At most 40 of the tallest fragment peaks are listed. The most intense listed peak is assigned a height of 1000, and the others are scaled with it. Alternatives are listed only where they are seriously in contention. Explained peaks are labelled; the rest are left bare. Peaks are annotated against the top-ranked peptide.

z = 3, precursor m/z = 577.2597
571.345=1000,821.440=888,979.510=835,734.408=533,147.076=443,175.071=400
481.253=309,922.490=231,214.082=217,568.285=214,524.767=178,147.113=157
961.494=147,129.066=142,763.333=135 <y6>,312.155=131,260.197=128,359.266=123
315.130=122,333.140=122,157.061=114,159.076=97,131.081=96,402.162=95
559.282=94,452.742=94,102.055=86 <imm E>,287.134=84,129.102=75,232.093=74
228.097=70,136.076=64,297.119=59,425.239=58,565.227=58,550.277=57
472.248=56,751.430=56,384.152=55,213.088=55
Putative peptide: NSPHTAEMVSADEWR
Match probability: 60%
Close rivals: another sequence or form (40%)
Measured neutral mass: 1728.757 Da
Likely co-fragmented peptide: SSGTSYPDVLK, charge 2, m/z 577.29; its peaks: y1 147.113, b2 175.071, b3 232.093, y2 260.197, b4 333.140, y3 359.266, y5 571.345, y6 734.408, y7 821.440, y8 922.490, y9 979.510

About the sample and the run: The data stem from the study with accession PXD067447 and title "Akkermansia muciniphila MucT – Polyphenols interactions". Sample organism: Akkermansia muciniphila ATCC BAA-835. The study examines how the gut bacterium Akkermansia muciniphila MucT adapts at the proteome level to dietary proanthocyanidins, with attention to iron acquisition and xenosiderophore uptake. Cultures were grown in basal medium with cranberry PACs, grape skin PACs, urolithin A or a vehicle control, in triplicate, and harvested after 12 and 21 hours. Sample conditions: strain: MucT (ATCC BAA-835); material: cells; medium: basal medium; treatment: vehicle control; time: 12 h. The sample was digested using trypsin. MS instrument: Orbitrap Exploris 480 | fragmentation: HCD.